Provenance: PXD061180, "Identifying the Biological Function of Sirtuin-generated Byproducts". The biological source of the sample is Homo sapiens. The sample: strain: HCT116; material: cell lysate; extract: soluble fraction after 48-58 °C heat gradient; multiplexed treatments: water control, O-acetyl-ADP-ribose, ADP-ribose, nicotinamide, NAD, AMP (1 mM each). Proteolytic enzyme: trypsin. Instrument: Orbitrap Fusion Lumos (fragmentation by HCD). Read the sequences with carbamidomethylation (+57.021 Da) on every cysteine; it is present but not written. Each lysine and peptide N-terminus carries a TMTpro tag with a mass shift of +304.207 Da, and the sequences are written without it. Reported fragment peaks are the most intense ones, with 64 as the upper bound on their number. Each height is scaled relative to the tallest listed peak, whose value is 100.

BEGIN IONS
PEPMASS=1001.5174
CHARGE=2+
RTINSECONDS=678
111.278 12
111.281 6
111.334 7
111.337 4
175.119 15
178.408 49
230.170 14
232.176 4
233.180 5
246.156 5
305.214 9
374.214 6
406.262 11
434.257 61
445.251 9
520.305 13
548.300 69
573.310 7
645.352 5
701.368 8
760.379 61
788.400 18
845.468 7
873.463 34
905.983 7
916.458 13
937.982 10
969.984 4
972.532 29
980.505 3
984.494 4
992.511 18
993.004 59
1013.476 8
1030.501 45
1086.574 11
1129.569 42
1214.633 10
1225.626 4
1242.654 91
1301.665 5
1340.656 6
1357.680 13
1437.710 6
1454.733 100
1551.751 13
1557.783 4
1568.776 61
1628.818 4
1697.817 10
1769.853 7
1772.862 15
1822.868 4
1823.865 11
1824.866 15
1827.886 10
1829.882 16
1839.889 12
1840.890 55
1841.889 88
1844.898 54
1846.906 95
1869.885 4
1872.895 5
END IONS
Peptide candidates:
1. ENPDIVNQSQQAQAR: 0.99
Modifications: only the fixed ones; Molecular formula: C76[13C]7H137N25[15N]2O30; Calculated mass: 2001.0200 Da; Precursor mass error: +0.1 ppm; Share of listed intensity explained: 62%; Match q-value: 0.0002; Source protein: E3 ubiquitin-protein ligase ARIH2 (ARIH2, O95376); Protein positions: 345-359; Taxon: Homo sapiens; Measured neutral mass: 2001.020 Da
Ion assignments: y1 175.12, y2 246.16, cleaved tag 305.21, y3 374.21, a1 406.26, b1 434.26, y4 445.25, a2 520.31, b2 548.30, y5 573.31, b3 645.35, y6 701.37, b4 760.38, y7 788.40, a5 845.47, b5 873.46, y8 916.46, b6 972.53, parent-H2O++ 992.51, parent-NH3++ 993.00, y9-NH3 1013.48, y9 1030.50, b7 1086.57, y10 1129.57, b8 1214.63, y11-NH3 1225.63, y11 1242.65, b9 1301.67, y12-NH3 1340.66, y12 1357.68, y13-NH3 1437.71, y13 1454.73, y14-NH3 1551.75, b11 1557.78, y14 1568.78, b12 1628.82